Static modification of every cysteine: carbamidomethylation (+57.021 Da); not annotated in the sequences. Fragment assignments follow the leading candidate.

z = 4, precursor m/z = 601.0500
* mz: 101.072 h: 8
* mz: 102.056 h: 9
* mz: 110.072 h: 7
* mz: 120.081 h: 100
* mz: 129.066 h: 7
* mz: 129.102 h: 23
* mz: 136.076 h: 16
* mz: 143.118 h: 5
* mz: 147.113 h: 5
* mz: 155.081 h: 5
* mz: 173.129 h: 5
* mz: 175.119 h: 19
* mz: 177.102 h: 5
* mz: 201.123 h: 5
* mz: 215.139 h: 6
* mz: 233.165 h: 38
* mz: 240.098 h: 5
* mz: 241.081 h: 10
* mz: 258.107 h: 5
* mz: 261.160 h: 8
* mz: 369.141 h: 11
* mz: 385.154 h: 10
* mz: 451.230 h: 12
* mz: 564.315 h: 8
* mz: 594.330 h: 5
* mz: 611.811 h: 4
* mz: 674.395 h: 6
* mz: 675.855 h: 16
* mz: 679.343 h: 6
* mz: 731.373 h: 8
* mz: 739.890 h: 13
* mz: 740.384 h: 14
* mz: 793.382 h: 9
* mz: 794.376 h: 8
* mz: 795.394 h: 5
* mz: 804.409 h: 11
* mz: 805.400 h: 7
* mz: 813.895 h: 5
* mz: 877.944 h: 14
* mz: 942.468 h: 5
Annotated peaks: y1 +K (147.113); y6 (674.395); y10++ (594.330); y11++ +Y (675.855); y12++ +Q (739.890); y13++ +E (804.409); y14++ +F (877.944); b2 +FI (261.160); b6 (794.376); y1-H2O (129.102); y8-NH3++ (451.230); y12-NH3++ (731.373); y13-H2O++ (795.394); a2 (233.165); internal EQ-H2O (240.098); internal EQ (258.107); imm Q (101.072); imm E (102.056); imm F (120.081); imm Y (136.076)
Proposed sequence: FIEEQFEQYLRDESGLNRK [probable]
Molecular formula: C106H161N29O35 | Calculated monoisotopic mass: 2400.1710 Da | Error: -0.0 ppm | Bond coverage: 8 of 18 | Protein's organism: Homo sapiens | Order not fixed by the main ion series: F1-I2, E3-Q5, L10-E13, S14-R18

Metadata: Derived from Homo sapiens. Sample conditions: material: peripheral blood mononuclear cells; treatment: inflammatory stimulation plus dexamethasone; extract: nuclear proteins; method: Q Exactive LC-MS/MS. enzyme=trypsin. Fragmented by HCD.